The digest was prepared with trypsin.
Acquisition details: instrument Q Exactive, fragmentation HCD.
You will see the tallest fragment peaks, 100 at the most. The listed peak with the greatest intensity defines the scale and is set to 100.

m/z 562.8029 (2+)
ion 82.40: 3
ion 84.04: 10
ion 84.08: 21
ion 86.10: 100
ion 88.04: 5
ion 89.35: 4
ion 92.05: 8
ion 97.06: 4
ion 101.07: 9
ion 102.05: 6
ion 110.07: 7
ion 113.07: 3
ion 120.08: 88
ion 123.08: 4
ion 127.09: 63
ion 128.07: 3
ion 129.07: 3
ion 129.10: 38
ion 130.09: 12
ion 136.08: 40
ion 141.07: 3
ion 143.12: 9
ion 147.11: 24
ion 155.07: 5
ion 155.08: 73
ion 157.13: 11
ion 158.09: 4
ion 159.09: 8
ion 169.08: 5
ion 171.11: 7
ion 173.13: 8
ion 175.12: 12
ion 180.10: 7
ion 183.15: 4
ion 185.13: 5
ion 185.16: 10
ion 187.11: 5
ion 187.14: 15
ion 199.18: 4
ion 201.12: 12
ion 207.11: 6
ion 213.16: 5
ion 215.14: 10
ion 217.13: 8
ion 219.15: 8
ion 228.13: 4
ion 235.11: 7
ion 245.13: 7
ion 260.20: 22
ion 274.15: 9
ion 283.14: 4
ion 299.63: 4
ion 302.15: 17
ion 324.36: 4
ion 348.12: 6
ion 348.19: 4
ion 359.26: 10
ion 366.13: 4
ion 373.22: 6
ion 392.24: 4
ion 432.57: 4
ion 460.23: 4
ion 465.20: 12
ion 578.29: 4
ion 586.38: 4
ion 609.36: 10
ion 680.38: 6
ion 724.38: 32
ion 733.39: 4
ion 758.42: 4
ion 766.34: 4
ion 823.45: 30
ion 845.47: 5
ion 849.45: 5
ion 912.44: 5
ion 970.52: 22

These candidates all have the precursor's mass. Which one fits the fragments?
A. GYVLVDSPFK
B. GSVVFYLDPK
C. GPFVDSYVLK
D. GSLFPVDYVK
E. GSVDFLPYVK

Answer: C

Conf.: near certain, 99%
Marked peaks:
| m/z | ion |
|---|---|
| 86.10 | immonium L/I |
| 120.08 | immonium F |
| 155.08 | b2 |
| 127.09 | a2 |
| 136.08 | immonium Y |
| 129.10 | y1-H2O |
| 724.38 | y6 |
| 823.45 | y7 |
| 147.11 | y1 |
| 970.52 | y8 |
| 260.20 | y2 |
| 84.08 | immonium K-NH3 |
| 302.15 | b3 |
| 465.20 | VDSY internal |
| 130.09 | y1-NH3 |
| 609.36 | y5 |
| 185.16 | VL-CO internal |
| 359.26 | y3 |
| 274.15 | a3 |
| 217.13 | PF-CO internal |
| 245.13 | PF internal |
| 348.12 | DSY-H2O internal |
| 88.04 | immonium D |
| 213.16 | VL internal |
| 366.13 | DSY internal |
| 766.34 | b7 |